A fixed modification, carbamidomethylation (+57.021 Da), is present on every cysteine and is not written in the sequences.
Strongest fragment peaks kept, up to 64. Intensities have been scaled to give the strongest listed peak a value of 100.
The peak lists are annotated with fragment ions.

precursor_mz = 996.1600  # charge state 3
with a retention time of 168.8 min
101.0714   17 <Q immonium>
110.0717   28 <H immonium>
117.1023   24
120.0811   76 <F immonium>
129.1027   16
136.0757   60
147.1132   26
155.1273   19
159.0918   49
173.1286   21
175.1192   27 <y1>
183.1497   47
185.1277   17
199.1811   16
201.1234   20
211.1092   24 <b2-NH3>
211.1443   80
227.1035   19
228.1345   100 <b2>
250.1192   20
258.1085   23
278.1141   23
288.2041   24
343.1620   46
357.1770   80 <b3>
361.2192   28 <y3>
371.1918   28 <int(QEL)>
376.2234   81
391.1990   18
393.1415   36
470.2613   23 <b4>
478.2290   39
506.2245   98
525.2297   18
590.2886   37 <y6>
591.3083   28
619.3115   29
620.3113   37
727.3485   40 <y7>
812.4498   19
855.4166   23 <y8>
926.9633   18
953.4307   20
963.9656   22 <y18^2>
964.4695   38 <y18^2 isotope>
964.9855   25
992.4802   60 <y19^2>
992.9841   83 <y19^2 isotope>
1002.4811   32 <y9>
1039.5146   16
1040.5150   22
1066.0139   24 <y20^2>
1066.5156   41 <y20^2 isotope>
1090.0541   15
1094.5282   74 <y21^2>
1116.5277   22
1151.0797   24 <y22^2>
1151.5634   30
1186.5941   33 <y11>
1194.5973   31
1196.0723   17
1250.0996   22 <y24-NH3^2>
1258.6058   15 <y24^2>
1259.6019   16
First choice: VQELQSLGFGPEEGSLQALFQHGGDVSR via the M+1 peak, 90%
Molecular formula: C130H201N37O44
Calculated monoisotopic mass: 2984.4628 Da
Backbone bonds with an ion: 15 of 27
Protein: E3 ubiquitin-protein ligase RNF31 (RNF31, Q96EP0)
Residues: 580-607
Protein's organism: Homo sapiens
Precursor neutral mass: 2985.458 Da (M+1 peak)

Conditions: The sample under study is from Homo sapiens. Conditions of this sample: material: prostate tissue, FFPE radical prostatectomy; method: Super-SILAC spike-in standard, Q Exactive; extract: whole cell protein extract, FASP digest, SAX fractionation. The sample was digested using trypsin. The technique used to fragment the peptides was HCD.